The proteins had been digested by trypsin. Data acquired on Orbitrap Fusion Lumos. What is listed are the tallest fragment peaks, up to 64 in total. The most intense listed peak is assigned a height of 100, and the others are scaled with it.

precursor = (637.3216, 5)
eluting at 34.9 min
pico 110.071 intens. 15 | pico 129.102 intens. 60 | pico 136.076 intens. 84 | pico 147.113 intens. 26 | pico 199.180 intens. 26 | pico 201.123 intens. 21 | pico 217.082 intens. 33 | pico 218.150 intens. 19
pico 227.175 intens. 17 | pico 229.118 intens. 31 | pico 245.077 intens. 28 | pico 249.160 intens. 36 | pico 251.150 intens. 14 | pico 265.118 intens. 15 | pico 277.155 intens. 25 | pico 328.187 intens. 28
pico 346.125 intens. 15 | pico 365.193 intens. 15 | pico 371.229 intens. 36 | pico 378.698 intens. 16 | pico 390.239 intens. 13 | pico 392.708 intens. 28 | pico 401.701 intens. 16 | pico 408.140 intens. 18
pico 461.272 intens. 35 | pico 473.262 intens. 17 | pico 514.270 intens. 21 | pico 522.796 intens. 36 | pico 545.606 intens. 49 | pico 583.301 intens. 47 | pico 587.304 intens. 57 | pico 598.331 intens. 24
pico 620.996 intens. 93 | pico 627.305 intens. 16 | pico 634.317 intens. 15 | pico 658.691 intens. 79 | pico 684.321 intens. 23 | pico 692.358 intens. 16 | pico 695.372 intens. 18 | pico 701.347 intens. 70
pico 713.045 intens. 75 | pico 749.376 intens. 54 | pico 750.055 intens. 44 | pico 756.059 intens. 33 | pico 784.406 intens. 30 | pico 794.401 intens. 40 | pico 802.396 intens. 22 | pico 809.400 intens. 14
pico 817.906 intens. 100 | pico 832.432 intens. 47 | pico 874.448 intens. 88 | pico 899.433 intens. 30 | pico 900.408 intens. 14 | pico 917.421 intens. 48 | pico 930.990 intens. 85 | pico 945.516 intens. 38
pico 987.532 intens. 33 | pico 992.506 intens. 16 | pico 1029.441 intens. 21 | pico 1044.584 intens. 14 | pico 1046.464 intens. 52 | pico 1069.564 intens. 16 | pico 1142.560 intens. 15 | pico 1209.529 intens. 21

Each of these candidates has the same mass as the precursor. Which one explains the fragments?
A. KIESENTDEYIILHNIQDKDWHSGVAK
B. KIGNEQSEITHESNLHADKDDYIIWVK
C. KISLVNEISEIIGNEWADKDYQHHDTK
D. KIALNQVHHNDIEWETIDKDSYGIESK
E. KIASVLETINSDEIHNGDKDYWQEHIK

A. How many b and y ions does each candidate match? 30 for A, 2 for B, 1 for C, 2 for D and 2 for E.

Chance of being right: 0.99
Peaks accounted for: y(1) = 147.113, y(2) = 218.150, y(5) = 461.272, y(6) = 598.331, y(7) = 784.406, y(7)++ = 392.708, y(8) = 899.433, y(9)++ = 514.270, y(10) = 1142.560, y(12)++ = 692.358, y(13)++ = 749.376, y(14)++ = 817.906, y(14)+++ = 545.606, y(15)++ = 874.448, y(15)+++ = 583.301, y(16)++ = 930.990, y(16)+++ = 620.996, y(17)++ = 987.532, y(17)+++ = 658.691, y(18)+++ = 713.045, y(19)+++ = 756.059, y(20)+++ = 794.401, b(3) = 371.229, b(5) = 587.304, b(6) = 701.347, b(7) = 802.396, b(7)++ = 401.701, b(8) = 917.421, b(9) = 1046.464, b(10) = 1209.529, y(1)-H2O = 129.102, y(2)-NH3 = 201.123, y(11)-NH3++ = 627.305, y(14)-NH3++ = 809.400, b(6)-NH3 = 684.321, b(9)-NH3 = 1029.441, internal II-CO = 199.180, internal ES = 217.082, internal II = 227.175, internal DE = 245.077, internal YI-CO = 249.160, internal LH = 251.150, internal YI = 277.155, internal ESE = 346.125, internal LHN = 365.193, internal YII = 390.239, internal DEY = 408.140, imm(H) = 110.071, imm(Y) = 136.076
Probable second peptide in the scan: DIVLHNVTFSK/2 at m/z 636.85, with b(2) = 229.118, b(3) = 328.187, y(6) = 695.372, y(7) = 832.432, y(8) = 945.516, y(9) = 1044.584